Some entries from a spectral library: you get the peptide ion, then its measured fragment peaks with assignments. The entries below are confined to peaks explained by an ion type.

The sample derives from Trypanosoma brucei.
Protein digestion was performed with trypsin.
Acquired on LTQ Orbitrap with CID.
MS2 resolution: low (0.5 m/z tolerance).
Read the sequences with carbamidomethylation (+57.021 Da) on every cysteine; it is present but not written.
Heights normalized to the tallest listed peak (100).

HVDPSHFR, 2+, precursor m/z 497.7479
209.3, int 15 "a2"
237.1, int 24 "b2"
334.2, int 19 "b3-H2O"
352.2, int 33 "b3"
353.1, int 11 "b3 13C"
429.6, int 9 "y7^2"
488.6, int 55 "precursor-H2O^2"
643.4, int 100 "y5"
644.4, int 37 "y5 13C"
758.4, int 77 "y6"
759.4, int 13 "y6 13C"
839.4, int 5 "y7-H2O"
Certainty: 0.95

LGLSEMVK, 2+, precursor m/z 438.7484
147.2, int 6 "y1"
171.1, int 16 "b2"
246.2, int 3 "y2"
284.2, int 8 "b3"
353.6, int 19 "y6^2"
377.4, int 17 "y3"
429.9, int 43 "precursor-H2O^2"
506.4, int 9 "y4"
575.4, int 3 "y5-H2O"
593.3, int 100 "y5"
594.3, int 22 "y5 13C"
613.3, int 3 "b6-H2O"
631.2, int 3 "b6"
706.4, int 99 "y6"
707.4, int 30 "y6 13C"
712.4, int 7 "b7-H2O"
730.3, int 10 "b7"
763.3, int 84 "y7"
764.4, int 29 "y7 13C"
Certainty: 0.99